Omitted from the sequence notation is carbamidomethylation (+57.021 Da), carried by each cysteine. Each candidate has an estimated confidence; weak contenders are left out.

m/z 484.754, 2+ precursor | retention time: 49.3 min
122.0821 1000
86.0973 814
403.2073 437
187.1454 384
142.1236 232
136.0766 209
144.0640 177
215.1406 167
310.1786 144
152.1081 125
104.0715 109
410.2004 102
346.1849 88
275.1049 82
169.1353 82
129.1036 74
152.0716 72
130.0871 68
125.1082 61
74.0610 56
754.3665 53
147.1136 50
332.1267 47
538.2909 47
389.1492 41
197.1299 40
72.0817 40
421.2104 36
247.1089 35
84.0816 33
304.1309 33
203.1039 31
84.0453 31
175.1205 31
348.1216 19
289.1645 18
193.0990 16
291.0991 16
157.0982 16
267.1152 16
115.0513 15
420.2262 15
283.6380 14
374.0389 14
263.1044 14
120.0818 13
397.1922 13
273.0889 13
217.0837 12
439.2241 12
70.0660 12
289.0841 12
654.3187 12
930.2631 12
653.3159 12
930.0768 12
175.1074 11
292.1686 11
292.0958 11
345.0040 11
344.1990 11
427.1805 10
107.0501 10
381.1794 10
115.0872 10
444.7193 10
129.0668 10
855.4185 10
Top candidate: LTTDVEYK
Confidence: high
Lower-ranked matches: none
Mods: none; Molecular formula: C43H69N9O16; Theoretical neutral mass: 967.4862 Da; Share of listed intensity explained: 42%; Bond coverage: 7 of 7; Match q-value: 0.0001; Neutral mass: 967.493 Da
Fragment annotation: Imm-V 72.0817, Imm-T 74.0610, Imm-E-18 84.0453, Imm-K-17 84.0816, Imm-L/I 86.0973, y1-18 129.1036, y1-17 130.0871, Imm-Y 136.0766, y1 147.1136, a2 187.1454, b2-18 197.1299, b2 215.1406, y2-18 292.1686, y2 310.1786, y3-18 421.2104, y3 439.2241, y4 538.2909, y5 653.3159, y6 754.3665, y7 855.4185

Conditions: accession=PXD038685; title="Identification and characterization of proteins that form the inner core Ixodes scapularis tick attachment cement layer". The study covers Ixodes scapularis and Oryctolagus cuniculus. The sample: extract: urea protein extract, trypsin digest. Protease used: trypsin. Instrument: Q Exactive HF.